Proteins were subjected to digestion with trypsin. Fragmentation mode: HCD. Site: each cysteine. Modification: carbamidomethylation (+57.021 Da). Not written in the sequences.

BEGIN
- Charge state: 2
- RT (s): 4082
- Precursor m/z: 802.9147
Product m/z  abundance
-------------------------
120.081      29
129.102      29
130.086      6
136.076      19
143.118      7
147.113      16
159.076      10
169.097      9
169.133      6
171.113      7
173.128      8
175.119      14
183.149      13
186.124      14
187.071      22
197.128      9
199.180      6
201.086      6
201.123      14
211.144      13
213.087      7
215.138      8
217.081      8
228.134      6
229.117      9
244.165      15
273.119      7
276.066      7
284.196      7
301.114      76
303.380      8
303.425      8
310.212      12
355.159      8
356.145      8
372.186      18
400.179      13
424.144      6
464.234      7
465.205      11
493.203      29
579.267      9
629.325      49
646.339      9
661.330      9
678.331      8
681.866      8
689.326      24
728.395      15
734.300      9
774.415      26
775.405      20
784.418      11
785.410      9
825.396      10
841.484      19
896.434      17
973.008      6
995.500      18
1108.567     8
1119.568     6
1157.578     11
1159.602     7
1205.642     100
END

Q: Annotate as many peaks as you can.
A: 147.11 y(1) +K, 464.23 y(4) +TSE, 579.27 y(5) +D, 678.33 y(6) +V, 825.40 y(7) +F, 896.43 y(8) +A, 995.50 y(9) +V, 1205.64 y(11) +PI, 187.07 b(2) +DA, 301.11 b(3) +N, 400.18 b(4) +V, 129.10 y(1)-18, 130.09 y(1)-17, 159.08 a(2), 273.12 a(3), 372.19 a(4), 284.20 int IVA, 310.21 int VPI, 120.08 imm. F

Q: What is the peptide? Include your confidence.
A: DANVPIVAFVDTSEK
Chance of being right: 0.99
Lower-ranked matches: nothing close